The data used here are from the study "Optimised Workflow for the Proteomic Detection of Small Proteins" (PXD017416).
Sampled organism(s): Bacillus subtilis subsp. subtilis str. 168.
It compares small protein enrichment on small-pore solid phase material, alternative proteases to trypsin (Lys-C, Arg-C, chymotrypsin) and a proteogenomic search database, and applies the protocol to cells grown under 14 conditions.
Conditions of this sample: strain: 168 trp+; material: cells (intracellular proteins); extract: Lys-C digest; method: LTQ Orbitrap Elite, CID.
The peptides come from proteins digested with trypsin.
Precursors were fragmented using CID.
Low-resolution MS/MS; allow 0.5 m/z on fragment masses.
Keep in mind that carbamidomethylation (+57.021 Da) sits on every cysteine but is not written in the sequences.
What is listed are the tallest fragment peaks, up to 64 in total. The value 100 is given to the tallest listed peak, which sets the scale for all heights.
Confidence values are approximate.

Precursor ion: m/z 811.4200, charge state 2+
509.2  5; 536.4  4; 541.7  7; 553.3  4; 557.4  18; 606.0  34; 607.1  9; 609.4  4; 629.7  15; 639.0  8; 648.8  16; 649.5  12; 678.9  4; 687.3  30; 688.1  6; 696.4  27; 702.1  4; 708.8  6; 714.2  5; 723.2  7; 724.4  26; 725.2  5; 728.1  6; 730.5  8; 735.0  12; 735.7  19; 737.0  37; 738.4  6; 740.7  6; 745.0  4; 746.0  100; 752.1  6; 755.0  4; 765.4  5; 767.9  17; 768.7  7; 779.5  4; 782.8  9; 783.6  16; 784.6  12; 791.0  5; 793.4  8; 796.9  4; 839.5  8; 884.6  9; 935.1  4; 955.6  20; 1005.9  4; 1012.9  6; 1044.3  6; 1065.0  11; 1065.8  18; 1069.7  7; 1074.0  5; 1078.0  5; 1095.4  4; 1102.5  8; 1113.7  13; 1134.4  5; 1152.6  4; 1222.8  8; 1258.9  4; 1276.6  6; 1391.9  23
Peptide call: QPLTLTETAGTYDVL
Probability: 0.99
Modified residues: none
Formula: C72H116N16O26
Calculated monoisotopic mass: 1620.8247 Da
Error: +0.5 ppm
Intensity explained: 19%
Bonds covered: 7 of 14
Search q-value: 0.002
Source protein: Small ribosomal subunit protein uS9 (rpsI, P21470)
Residues: 50-64
Species: Bacillus subtilis
Neutral mass: 1620.825 Da
Termini: one end was not made by the enzyme
Order not shown by the fragments: Q1-L5, T6-E7, G10-T11, V14-L15
Interpreted peaks: {"y4": 509.2, "y7": 738.4, "y8": 839.5, "y10": 1069.7, "b7": 783.6, "b8": 884.6, "b9": 955.6, "b11": 1113.7, "b12": 1276.6, "b13": 1391.9, "y6-H2O": 649.5, "b5-NH3": 536.4, "b7-H2O": 765.4, "b12-H2O": 1258.9}